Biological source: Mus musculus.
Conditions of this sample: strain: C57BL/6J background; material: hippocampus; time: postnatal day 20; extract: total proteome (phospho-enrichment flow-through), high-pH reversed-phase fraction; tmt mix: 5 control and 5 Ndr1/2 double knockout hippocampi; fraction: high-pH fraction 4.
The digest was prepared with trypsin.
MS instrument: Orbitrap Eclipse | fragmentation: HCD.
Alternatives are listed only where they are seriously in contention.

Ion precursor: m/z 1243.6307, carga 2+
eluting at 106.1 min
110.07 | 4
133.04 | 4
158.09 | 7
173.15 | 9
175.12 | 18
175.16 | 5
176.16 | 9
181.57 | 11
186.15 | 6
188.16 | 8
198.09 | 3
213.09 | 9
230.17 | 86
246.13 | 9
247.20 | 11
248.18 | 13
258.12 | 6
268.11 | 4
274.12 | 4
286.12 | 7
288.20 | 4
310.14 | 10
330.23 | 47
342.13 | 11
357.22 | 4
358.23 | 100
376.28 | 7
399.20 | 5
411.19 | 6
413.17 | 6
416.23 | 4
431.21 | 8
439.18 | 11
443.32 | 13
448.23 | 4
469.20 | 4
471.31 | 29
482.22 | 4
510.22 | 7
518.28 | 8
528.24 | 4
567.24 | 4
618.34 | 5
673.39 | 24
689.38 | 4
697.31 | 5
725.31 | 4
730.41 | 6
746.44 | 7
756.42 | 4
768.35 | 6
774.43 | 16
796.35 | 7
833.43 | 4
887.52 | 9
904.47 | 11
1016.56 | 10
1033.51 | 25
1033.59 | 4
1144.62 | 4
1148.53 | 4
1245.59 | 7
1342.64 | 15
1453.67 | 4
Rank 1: (tmt)-QIW(ox)TLEQPPDEAGSAAVC(cam)LR
Match probability: 90%
Elemental formula: C105[13C]4H173N28[15N]O35S | Error: -0.2 ppm | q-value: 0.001 | Species: Mus musculus | Precursor neutral mass: 2485.247 Da
Fragment assignments: y1 (175.12), y2 (288.20), y3 (448.23), y5 (618.34), y6 (689.38), y8 (833.43), y9 (904.47), y10 (1033.51), y11 (1148.53), y12 (1245.59), y13 (1342.64), b1 (358.23), b2 (471.31), b3 (673.39), b4 (774.43), b5 (887.52), b6 (1016.56), b7 (1144.62), y1-NH3 (158.09), y3-NH3 (431.21), y14-NH3 (1453.67), b4-H2O (756.42), a1 (330.23), a2 (443.32), a4 (746.44), internal PD (213.09), internal C(cam)L-CO (246.13), internal C(cam)L (274.12), internal PPD (310.14), internal PDE (342.13), internal PDEA (413.17), internal PPDE (439.18), internal PPDEA (510.22), internal PPDEAG (567.24), imm(C(cam)) (133.04), intact tag (230.17)